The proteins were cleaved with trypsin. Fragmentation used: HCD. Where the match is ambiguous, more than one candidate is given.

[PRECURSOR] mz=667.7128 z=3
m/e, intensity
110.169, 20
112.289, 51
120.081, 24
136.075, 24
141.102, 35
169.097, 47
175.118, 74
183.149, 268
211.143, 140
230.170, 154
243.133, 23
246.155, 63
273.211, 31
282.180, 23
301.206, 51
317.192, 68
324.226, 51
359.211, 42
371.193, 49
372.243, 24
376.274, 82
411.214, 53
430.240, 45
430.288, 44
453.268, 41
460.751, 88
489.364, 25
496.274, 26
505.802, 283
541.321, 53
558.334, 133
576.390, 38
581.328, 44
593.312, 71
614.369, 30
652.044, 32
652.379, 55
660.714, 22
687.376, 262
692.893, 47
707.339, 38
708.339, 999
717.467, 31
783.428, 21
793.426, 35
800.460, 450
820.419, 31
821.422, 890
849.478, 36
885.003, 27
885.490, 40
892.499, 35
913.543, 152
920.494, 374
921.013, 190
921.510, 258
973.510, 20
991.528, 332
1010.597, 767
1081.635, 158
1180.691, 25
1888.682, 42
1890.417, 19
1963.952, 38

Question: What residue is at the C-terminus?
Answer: Arginine, R.

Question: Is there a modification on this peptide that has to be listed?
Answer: Yes, the peptide bears a TMT 6/10/11-plex tag on the N-terminus.

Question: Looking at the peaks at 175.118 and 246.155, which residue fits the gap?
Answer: With a residue mass of 71.037, alanine (A) matches the gap of 71.037.

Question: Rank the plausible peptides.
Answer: (+229.16)-EAYDLVAPILEQIAAR 90%

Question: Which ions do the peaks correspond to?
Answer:
136.075,imm Y
141.102,int(AP-CO)
169.097,int(AP)
175.118,y1+
183.149,int(PI-CO)
211.143,int(PI)
230.170,intact tag
243.133,int(LE)
246.155,y2+
282.180,int(API)
317.192,y3+
324.226,int(PIL)
359.211,b1+
371.193,int(LEQ)
453.268,int(PILE)
505.802,y9++
541.321,y10++
558.334,y5+
581.328,int(PILEQ)
593.312,b3+
687.376,y6+
708.339,b4+
783.428,y7-NH3+
793.426,a5+
800.460,y7+
821.422,b5+
892.499,a6+
913.543,y8+
920.494,b6+
973.510,b7-H2O+
991.528,b7+
1010.597,y9+
1081.635,y10+
1180.691,y11+

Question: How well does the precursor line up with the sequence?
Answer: m/z (calc) = 667.7121; error = +1.0 ppm.

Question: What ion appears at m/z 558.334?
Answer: At m/z 558.334: y5+, corresponding to the last 5 residues (QIAAR), charge 1+.

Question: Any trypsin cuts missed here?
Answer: Count: 0.